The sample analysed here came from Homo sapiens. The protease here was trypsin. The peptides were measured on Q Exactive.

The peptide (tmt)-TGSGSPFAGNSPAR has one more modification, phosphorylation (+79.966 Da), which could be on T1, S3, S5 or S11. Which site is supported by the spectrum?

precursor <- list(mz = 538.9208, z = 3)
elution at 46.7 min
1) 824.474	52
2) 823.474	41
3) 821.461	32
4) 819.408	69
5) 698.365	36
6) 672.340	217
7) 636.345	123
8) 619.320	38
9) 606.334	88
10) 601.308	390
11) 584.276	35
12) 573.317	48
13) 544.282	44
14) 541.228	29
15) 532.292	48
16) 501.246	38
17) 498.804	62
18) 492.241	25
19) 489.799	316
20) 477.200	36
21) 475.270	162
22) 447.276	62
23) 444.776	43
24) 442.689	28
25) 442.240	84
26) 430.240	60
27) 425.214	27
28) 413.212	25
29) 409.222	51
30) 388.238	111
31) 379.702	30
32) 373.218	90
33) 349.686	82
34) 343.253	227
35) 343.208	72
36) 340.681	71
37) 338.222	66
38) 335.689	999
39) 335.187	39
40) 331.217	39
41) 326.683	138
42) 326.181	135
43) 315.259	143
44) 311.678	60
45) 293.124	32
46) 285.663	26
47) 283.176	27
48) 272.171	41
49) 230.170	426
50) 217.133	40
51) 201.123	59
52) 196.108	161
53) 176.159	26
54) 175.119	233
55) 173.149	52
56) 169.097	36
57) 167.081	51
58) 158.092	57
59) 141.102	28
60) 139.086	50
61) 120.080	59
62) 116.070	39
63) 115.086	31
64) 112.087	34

A modification at S5 accounts for b3 at 475.270 and b4 at 532.292, whereas one at S3 does not. The ions b2 at 388.238, b3 at 475.270 and b4 at 532.292 fit S5 and not T1. Placement on S5 fits y4 at 430.240, y7 at 672.340 and y8 at 819.408; placement on S11 does not. Site = S5; peptide = (tmt)-TGSGS(ph)PFAGNSPAR.

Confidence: 99%
Assigned peaks:
imm(R-NH3)	112.087
imm(F)	120.080
y1-NH3	158.092
y1	175.119
tag ion	230.170
y3-NH3	326.181
b1	331.217
y3	343.208
b2	388.238
y4-NH3	413.212
y4	430.240
a3	447.276
b3	475.270
b4	532.292
y5	544.282
y6-NH3	584.276
y6	601.308
y7	672.340
b6-H3PO4	698.365
y8	819.408